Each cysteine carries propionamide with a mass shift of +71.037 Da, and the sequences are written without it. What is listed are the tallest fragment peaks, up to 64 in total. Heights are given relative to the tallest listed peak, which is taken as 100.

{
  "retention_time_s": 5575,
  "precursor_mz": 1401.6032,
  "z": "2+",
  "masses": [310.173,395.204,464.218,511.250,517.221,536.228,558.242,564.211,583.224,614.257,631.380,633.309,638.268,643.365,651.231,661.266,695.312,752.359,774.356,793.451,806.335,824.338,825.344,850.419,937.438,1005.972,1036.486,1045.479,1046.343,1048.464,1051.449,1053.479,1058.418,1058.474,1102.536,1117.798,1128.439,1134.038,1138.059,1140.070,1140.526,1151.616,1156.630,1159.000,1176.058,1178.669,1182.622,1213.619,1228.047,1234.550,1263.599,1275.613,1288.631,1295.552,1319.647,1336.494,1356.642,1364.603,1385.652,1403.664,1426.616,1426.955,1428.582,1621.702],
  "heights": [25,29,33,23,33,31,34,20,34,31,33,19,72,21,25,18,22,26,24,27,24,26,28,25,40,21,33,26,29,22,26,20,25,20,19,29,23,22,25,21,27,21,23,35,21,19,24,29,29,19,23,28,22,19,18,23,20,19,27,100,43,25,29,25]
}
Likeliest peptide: YDATMIEINPMVEDSDGAVLCMDAK (confidence 90%)
Molecular formula: C117H188N28O43S4
Matched intensity: 18%
Bond coverage: 7 of 24
Protein: Succinate--CoA ligase [ADP-forming] subunit beta, mitochondrial (SUCLA2, Q9P2R7)
Residues: 250-274
Labelled peaks: y4 = 464.218, b5-H2O = 564.211, y5 = 638.268, b6 = 695.312, b7-H2O = 806.335, b7 = 824.338, y7 = 850.419, b8 = 937.438, y19-H2O 2+ = 1045.479, y12 = 1295.552

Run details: Taxonomy: Homo sapiens. Recorded for this sample: material: cerebral cortex; clinical group: chronic traumatic encephalopathy; extract: sarkosyl-insoluble fraction. Protease: trypsin. The measurements were made on timsTOF Pro.